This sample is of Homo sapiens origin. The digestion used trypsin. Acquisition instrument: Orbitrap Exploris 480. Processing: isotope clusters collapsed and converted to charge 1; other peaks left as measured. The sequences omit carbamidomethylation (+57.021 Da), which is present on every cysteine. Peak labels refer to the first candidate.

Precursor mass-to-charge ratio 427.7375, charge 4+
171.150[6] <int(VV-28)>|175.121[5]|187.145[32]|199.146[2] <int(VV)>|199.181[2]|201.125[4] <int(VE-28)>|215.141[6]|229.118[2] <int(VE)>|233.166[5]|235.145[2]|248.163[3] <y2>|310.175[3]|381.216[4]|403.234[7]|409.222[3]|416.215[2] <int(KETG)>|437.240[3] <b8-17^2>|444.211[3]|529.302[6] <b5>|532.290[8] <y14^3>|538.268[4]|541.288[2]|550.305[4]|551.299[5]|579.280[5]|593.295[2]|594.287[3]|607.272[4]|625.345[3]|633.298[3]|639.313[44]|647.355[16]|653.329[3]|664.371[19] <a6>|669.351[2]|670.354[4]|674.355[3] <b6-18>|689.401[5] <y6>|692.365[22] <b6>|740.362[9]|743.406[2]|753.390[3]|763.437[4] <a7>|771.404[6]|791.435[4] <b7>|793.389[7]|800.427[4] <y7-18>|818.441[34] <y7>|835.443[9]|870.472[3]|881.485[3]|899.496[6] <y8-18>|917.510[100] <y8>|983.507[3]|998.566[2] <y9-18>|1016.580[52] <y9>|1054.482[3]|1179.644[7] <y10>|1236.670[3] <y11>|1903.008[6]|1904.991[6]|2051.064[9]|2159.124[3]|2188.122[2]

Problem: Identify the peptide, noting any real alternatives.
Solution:
1. LKETGYVVERPSTTK [confident]

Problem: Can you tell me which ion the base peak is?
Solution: The m/z 917.510 peak is y8, meaning the last 8 residues (VERPSTTK), charge 1+.